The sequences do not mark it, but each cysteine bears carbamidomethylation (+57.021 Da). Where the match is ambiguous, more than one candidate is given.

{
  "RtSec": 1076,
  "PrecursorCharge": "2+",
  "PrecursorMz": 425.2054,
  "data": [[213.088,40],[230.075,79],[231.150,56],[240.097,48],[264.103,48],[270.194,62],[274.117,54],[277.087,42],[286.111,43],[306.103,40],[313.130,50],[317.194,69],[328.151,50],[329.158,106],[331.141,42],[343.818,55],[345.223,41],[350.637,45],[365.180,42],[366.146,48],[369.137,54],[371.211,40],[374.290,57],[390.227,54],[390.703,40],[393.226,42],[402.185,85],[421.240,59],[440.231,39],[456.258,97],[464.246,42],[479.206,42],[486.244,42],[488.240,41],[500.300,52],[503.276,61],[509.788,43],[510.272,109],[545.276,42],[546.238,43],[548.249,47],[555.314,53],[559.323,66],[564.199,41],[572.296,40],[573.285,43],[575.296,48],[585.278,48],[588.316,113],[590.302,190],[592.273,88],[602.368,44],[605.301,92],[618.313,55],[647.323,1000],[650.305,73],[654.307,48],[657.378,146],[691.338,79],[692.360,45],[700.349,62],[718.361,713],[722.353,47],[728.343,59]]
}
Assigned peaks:
  317.194 y3
  503.276 y4
  590.302 y5
  647.323 y6
  718.361 y7
  486.244 y4-NH3
  572.296 y5-H2O
  573.285 y5-NH3
  700.349 y7-H2O
  274.117 int SW
  313.130 int GSW-H2O
  329.158 int WAA
  331.141 int GSW
Plausible peptides:
#1 MAGSWAAR	99%
Molecular formula: C36H56N12O10S; Precursor mass error: -0.1 ppm; Explained intensity: 46%; Bond coverage: 5 of 7; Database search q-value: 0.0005

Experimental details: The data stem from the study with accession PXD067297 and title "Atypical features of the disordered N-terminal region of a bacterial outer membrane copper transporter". The sample is from Caulobacter vibrioides NA1000. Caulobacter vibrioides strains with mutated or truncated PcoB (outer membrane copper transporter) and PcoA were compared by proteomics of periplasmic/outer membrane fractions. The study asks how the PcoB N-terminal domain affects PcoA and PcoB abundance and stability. Sample conditions: strain: NA1000; medium: PYE. Digestion: trypsin. The mass spectrometer used for acquisition was timsTOF Pro.